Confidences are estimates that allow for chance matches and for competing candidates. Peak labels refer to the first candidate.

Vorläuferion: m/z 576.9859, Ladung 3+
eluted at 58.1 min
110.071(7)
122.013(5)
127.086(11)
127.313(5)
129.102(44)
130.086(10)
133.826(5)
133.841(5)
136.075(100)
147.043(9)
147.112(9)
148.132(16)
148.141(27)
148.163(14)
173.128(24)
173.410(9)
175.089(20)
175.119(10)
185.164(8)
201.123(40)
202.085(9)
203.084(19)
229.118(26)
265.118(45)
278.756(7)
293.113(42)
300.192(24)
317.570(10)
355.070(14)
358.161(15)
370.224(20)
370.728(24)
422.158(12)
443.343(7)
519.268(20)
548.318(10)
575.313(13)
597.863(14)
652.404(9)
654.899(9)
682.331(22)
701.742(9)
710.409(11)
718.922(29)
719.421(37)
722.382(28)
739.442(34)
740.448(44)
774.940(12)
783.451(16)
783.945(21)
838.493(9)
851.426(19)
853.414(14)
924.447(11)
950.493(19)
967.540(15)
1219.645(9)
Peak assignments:
147.112,y1+ +K
652.404,y5+
739.442,y6+ +S
370.224,y6++
838.493,y7+ +V
967.540,y8+ +E
548.318,y9++ +K
597.863,y10++ +V
718.922,y12++ +EI
783.451,y13++ +E
293.113,b2+ +YE
422.158,b3+ +E
129.102,y1-H2O+
130.086,y1-NH3+
710.409,y12-NH3++
774.940,y13-NH3++
265.118,a2+
136.075,immonium Y
719.421,y12++ isotope
Top candidate: YEEIVKEVSTYIKK
Assignment confidence: high
Other possibilities: none found
Calculated mass: 1727.9346 Da | Error: +0.8 ppm | Explained intensity: 44% | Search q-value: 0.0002 | Observed mass: 1727.936 Da | Residues the ladder does not order: T10-K13

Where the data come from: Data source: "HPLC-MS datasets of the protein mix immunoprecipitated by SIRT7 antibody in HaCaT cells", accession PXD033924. Sample: Homo sapiens. Recorded for this sample: strain: HaCaT; material: keratinocyte cell lysate; medium: DMEM with 10% fetal bovine serum. The sample was digested using trypsin. Fragmentation by HCD; spectra measured on Orbitrap Fusion.